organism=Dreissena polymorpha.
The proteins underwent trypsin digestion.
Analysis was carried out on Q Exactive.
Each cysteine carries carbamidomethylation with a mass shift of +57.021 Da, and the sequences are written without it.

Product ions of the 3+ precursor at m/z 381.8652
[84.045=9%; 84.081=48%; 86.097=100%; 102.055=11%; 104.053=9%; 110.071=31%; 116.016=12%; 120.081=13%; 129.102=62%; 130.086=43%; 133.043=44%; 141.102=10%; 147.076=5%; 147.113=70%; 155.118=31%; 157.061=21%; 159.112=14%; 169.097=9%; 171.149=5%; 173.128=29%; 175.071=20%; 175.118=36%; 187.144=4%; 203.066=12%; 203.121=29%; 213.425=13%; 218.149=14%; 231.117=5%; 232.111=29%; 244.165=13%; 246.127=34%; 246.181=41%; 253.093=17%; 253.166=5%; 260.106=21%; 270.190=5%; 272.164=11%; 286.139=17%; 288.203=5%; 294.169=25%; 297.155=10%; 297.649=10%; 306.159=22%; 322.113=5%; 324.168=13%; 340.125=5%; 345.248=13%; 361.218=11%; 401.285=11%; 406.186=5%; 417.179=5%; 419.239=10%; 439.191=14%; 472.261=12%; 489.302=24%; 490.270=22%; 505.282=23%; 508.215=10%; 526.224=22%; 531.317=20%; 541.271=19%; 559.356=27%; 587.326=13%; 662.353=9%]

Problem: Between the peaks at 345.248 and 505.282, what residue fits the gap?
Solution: The observed gap, 160.034, agrees with the residue mass of cysteine (C) with carbamidomethylation, 160.031.

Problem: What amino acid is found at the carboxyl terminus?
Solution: Residue: lysine (K).

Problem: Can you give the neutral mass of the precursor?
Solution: A neutral mass of 1142.574 Da follows from (m/z − 1.00728) × 3.

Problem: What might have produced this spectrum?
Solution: SVHDSLCVVK (prob. 99%)

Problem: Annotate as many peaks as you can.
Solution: 147.113 y1, 246.181 y2, 345.248 y3, 173.128 y3++, 505.282 y4, 324.168 b3, 439.191 b4, 526.224 b5, 129.102 y1-H2O, 130.086 y1-NH3, 169.097 b2-H2O, 306.159 b3-H2O, 508.215 b5-H2O, 159.112 a2, 322.113 HDS-H2O internal, 340.125 HDS internal, 472.261 LCVV internal, 84.081 imm. K-NH3, 86.097 imm. L/I, 110.071 imm. H, 133.043 imm. C(cam)

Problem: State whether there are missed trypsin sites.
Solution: No missed cleavages.

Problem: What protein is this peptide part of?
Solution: T-complex protein 1 subunit alpha (DPMN_102628, A0A9D4LJC9), residues 394 to 403.